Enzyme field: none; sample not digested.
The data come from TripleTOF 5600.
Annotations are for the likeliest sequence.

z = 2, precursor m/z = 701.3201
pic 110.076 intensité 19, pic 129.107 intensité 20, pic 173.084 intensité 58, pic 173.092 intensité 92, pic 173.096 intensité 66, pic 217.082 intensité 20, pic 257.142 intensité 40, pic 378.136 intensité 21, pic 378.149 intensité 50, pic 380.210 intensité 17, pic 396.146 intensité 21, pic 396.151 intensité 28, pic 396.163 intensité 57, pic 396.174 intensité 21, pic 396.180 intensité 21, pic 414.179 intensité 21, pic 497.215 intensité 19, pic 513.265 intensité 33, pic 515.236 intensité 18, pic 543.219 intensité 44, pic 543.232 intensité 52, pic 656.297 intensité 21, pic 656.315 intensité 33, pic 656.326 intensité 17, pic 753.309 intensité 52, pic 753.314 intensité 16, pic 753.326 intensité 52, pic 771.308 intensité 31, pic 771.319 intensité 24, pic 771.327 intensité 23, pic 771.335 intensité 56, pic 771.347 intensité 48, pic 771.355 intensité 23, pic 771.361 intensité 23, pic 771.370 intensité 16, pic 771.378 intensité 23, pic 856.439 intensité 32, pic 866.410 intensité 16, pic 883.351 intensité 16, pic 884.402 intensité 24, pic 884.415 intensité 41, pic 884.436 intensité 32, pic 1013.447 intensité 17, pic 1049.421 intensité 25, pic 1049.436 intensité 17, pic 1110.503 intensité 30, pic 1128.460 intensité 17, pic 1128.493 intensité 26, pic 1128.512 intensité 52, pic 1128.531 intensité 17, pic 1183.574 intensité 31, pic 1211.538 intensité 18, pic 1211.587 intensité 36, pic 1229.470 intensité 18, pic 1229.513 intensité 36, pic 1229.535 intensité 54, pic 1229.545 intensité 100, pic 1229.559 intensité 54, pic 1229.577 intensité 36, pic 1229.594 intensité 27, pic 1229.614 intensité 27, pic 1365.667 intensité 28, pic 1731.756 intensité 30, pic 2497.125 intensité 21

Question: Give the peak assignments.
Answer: 173.092: y2+, 378.136: b3-H2O+, 396.151: b3+, 396.163: internal EHF-H2O, 414.179: internal EHF, 543.219: b4+, 656.297: b5+, 753.326: b6-H2O+, 771.327: b6+, 866.410: b7-H2O+, 884.415: b7+, 1013.447: b8+, 1128.493: b9+, 1211.538: b10-H2O+, 1229.535: b10+

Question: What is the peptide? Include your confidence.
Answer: EEHFIDIEDTPG
Certainty: firm, 99%